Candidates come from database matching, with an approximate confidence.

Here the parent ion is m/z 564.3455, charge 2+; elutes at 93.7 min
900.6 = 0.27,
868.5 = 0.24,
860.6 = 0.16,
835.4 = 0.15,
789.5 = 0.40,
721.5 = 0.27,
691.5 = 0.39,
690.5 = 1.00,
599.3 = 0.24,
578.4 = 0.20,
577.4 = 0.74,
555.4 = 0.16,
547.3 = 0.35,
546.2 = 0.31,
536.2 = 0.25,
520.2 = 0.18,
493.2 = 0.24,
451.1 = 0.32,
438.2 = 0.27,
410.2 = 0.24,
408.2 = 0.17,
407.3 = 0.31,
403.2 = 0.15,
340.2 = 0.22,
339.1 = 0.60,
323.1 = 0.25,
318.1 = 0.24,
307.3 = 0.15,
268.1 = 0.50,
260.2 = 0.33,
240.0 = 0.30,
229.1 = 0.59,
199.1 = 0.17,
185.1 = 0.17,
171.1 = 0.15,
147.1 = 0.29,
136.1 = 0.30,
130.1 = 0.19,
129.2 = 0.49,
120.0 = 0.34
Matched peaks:
147.1  y1
260.2  y2
407.3  y3
520.2  y4
577.4  y5
690.5  y6
789.5  y7
860.6  y8
268.1  b3
339.1  b4
438.2  b5
721.5  b8
868.5  b9
129.2  y1-H2O
240.0  a3
410.2  a5
555.4  p-H2O^2+
120.0  imm F
578.4  y5 isotope
691.5  y6 isotope
Best candidate: D[Dehydrated]GIAVIGIFLK (prob. 0.55) or D[Dehydrated]GLAVLGIFLK (prob. 0.30)
Mass alone cannot separate the I and L versions.

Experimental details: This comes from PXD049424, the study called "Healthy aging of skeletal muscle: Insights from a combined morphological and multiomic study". Material from Homo sapiens was analysed. Label-free proteomic profiling of healthy human skeletal muscle biopsies from two groups, to describe molecular differences in muscle under physiological conditions. The proteomes of the two groups were compared as part of a combined morphological, transcriptomic and proteomic study. Recorded for this sample: material: skeletal muscle biopsy; clinical group: healthy (no neuromuscular disorder); extract: whole tissue protein lysate, tryptic digest. Protein cleavage by trypsin. MS2 spectra: HCD, acquired on Orbitrap Fusion Lumos. Fragments were measured at unit resolution, so match them within 0.5 m/z.